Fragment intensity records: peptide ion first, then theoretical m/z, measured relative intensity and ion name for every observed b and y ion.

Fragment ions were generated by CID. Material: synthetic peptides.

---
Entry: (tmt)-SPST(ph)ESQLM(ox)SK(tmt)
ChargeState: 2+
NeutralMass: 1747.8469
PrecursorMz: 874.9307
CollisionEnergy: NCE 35
mz_values: [317.202,376.276,414.255,426.247,463.308,469.763,501.287,534.284,610.343,624.791,668.307,682.301,716.833,723.427,811.344,851.486,898.376,938.518,1026.434,1067.560,1139.518,1248.574,1286.554,1335.606,1373.586,1432.659]
intensity_values: [29,21,5,1,17,2,14,2,11,2,6,8,22,12,100,17,5,33,5,74,6,2,5,8,3,23]
annotation: ["b1","y1","b2","y5^2+","y2","y6^2+","b3","y7^2+","y3","y8^2+","y9^2+","b4","y10^2+","y4","b5","y5","b6","y6","b7","y7","b8","y8","b9","y9","b10","y10"]

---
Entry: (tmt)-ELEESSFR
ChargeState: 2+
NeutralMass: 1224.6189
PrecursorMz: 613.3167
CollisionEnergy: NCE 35
mz_values: [175.119,248.629,322.187,359.213,409.219,434.214,472.297,496.251,601.339,625.294,730.382,754.337,817.414,867.421,904.446,1051.515]
intensity_values: [5,2,7,34,5,3,24,100,71,49,95,22,26,53,47,25]
annotation: ["y1","y4^2+","y2","b1","y3","y7^2+","b2","y4","b3","y5","b4","y6","b5","y7","b6","b7"]

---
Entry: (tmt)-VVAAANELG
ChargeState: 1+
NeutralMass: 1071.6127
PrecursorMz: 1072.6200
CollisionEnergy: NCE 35
mz_values: [329.239,428.307,499.344,570.381,641.418,744.389,755.461,884.504,997.588]
intensity_values: [9,23,33,39,37,1,31,100,79]
annotation: ["b1","b2","b3","b4","b5","y8","b6","b7","b8"]

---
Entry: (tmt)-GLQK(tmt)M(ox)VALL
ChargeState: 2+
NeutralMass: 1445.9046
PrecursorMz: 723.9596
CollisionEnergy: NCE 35
mz_values: [287.192,400.276,443.300,516.817,528.334,566.352,580.867,601.870,658.412,885.592,919.585,1047.643,1160.727,1202.733]
intensity_values: [2,5,8,9,10,27,3,67,100,3,3,3,1,1]
annotation: ["b1","b2","b4^2+","b5^2+","b3","b6^2+","y8^2+","b7^2+","b8^2+","b4","y6","y7","y8","b7"]

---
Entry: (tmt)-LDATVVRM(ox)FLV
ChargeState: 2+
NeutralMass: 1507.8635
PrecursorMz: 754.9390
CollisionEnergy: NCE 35
mz_values: [231.170,343.254,458.281,492.806,526.302,529.318,566.323,630.366,639.858,681.375,696.400,729.434,780.444,828.503,879.512,980.560,984.604,1051.597,1166.624]
intensity_values: [2,16,100,26,14,11,5,12,25,7,53,22,5,21,4,7,5,56,13]
annotation: ["y2","b1","b2","b7^2+","y9^2+","b3","b8^2+","b4","b9^2+","y5","b10^2+","b5","y6","b6","y7","y8","b7","y9","y10"]

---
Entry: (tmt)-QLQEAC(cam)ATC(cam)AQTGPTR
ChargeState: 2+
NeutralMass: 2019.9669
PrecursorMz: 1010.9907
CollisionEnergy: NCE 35
mz_values: [358.229,373.219,430.241,471.313,496.235,531.289,599.371,659.347,711.809,728.414,730.384,799.451,832.380,890.415,959.482,991.463,1030.519,1062.500,1131.567,1222.530,1291.597,1293.567,1362.634,1422.610,1490.693,1550.669,1591.741,1648.762,1663.753,1846.863]
intensity_values: [53,4,15,44,3,16,59,13,4,100,26,52,1,35,39,40,24,38,27,64,11,92,16,54,21,33,9,7,43,9]
annotation: ["b1","y3","y4","b2","y9^2+","y5","b3","y6","y13^2+","b4","y7","b5","y15^2+","y8","b6","y9","b7","y10","b8","y11","b9","y12","b10","y13","b11","y14","b12","b13","y15","b15"]

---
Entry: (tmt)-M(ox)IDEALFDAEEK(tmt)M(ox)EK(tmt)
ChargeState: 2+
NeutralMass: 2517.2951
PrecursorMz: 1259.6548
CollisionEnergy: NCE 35
mz_values: [376.276,605.317,669.871,734.359,805.396,918.480,957.500,1009.612,1065.549,1072.021,1138.654,1180.576,1338.734,1380.655,1453.761,1509.698,1600.829,1713.913,1784.950,1913.993]
intensity_values: [6,18,29,12,12,18,24,18,12,12,18,82,100,12,18,12,18,6,12,18]
annotation: ["y1","b3","y7^2+","b4","b5","b6","y12^2+","y4","b7","b14^2+","y5","b8","y7","b10","y8","b11","y9","y10","y11","y12"]